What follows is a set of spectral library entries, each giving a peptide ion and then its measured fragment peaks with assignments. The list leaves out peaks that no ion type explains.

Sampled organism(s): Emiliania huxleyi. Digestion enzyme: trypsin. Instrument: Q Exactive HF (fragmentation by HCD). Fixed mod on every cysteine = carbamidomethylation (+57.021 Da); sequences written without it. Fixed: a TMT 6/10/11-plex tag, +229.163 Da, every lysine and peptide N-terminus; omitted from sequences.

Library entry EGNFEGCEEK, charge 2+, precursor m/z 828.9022
* 120.081 = 2 "imm F"
* 230.170 = 100 "tag ion"
* 331.218 = 11 "a1"
* 359.212 = 11 "b1"
* 376.276 = 17 "y1"
* 416.234 = 5 "b2"
* 502.282 = 5 "a3"
* 505.318 = 6 "y2"
* 530.277 = 12 "b3"
* 649.351 = 8 "a4"
* 677.345 = 6 "b4"
* 806.387 = 6 "b5"
* 851.412 = 6 "y5"
* 863.408 = 2 "b6"
* 980.451 = 2 "y6"
Match confidence: 0.99

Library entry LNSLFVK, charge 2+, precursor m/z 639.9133
* 120.081 = 20 "imm F"
* 230.170 = 100 "tag ion"
* 315.167 = 2 "int NSL"
* 315.259 = 19 "a1"
* 343.254 = 20 "b1"
* 376.276 = 36 "y1"
* 429.303 = 2 "a2"
* 457.297 = 11 "b2"
* 475.345 = 11 "y2"
* 516.335 = 5 "a3"
* 526.319 = 2 "b3-H2O"
* 544.330 = 14 "b3"
* 622.413 = 10 "y3"
* 629.418 = 4 "a4"
* 657.414 = 10 "b4"
* 804.482 = 8 "b5"
* 822.529 = 3 "y5"
* 903.549 = 4 "b6"
* 936.573 = 4 "y6"
Match confidence: 0.99

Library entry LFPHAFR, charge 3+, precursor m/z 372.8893
* 110.072 = 34 "imm H"
* 112.087 = 2 "imm R-NH3"
* 120.081 = 38 "imm F"
* 158.093 = 9 "y1-NH3"
* 175.119 = 32 "y1"
* 181.109 = 2 "int HA-CO"
* 191.118 = 11 "int AF-CO"
* 207.124 = 2 "int PH-CO"
* 209.104 = 10 "int HA"
* 219.113 = 3 "int AF"
* 230.170 = 100 "tag ion"
* 235.119 = 5 "int PH"
* 265.645 = 7 "y4²⁺"
* 305.161 = 4 "y2-NH3"
* 315.260 = 20 "a1"
* 322.188 = 6 "y2"
* 343.255 = 59 "b1"
* 376.198 = 2 "y3-NH3"
* 393.224 = 20 "y3"
* 462.328 = 10 "a2"
* 490.323 = 39 "b2"
* 530.284 = 8 "y4"
* 587.376 = 2 "b3"
* 627.337 = 3 "y5"
Match confidence: 0.99

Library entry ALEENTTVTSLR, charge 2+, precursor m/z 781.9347
* 112.087 = 4 "imm R-NH3"
* 158.093 = 8 "y1-NH3"
* 175.119 = 28 "y1"
* 230.170 = 100 "tag ion"
* 271.177 = 3 "y2-NH3"
* 273.212 = 16 "a1"
* 301.207 = 22 "b1"
* 358.209 = 2 "y3-NH3"
* 386.296 = 2 "a2"
* 414.292 = 12 "b2"
* 543.334 = 10 "b3"
* 672.377 = 5 "b4"
* 786.418 = 3 "b5"
* 891.487 = 3 "y8"
* 970.504 = 3 "b7-H2O"
* 1020.530 = 3 "y9"
Match confidence: 0.99